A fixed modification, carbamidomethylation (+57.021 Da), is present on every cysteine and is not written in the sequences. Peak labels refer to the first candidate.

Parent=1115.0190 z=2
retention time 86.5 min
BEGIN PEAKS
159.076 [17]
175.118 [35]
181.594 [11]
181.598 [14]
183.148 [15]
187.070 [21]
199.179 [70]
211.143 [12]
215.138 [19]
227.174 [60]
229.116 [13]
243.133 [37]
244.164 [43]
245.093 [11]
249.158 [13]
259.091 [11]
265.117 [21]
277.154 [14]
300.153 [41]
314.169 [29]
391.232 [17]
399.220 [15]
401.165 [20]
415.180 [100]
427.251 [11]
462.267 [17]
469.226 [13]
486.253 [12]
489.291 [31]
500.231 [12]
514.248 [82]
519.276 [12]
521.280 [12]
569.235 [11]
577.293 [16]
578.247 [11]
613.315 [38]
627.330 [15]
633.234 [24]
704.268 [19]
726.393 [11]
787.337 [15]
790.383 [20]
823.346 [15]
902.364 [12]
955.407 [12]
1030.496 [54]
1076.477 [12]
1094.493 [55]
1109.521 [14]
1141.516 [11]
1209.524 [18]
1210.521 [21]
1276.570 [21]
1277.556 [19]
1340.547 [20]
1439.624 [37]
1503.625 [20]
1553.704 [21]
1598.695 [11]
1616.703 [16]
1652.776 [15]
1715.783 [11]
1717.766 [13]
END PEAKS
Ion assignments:
y2: 244.164
y3: 391.232
y4: 462.267
y5: 577.293
y9: 1094.493
y10: 1209.524
y12: 1503.625
y13: 1616.703
y14: 1715.783
b2: 187.070
b3: 300.153
b4: 415.180
b5: 514.248
b6: 613.315
b7: 726.393
y9-CH4SO: 1030.496
y9-H2O: 1076.477
y11-CH4SO: 1276.570
y12-CH4SO: 1439.624
y13-H2O: 1598.695
a2: 159.076
a5: 486.253
internal DVV: 314.169
internal ALDV: 399.220
internal LDVV: 427.251
internal PM(ox)CLD: 633.234
internal PM(ox)CLDA: 704.268
y10 M+1: 1210.521
Sequences that fit:
1) DALDVVLYMDPM(ox)CLDAFPK | 85%
Modified residues: oxidation on M12
Formula: C99H153N21O31S3
Calculated monoisotopic mass: 2228.0204 Da
Error: +1.4 ppm
Matched intensity: 54%
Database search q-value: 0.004
Protein: Glutathione S-transferase class-mu 26 kDa isozyme (P08515)
Residues: 157-175
Neutral mass: 2228.023 Da
Specificity: one end was not made by the enzyme

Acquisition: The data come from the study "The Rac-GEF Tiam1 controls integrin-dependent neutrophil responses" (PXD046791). Source organism: Mus musculus. Sample details: material: neutrophils; treatment: fMLP; bait GST-Rac1-G15A; extract: GST-Rac1-G15A pull-down, high-pH reversed-phase fractions. Protein cleavage by trypsin. Spectra from Orbitrap Fusion Lumos, fragmentation method HCD.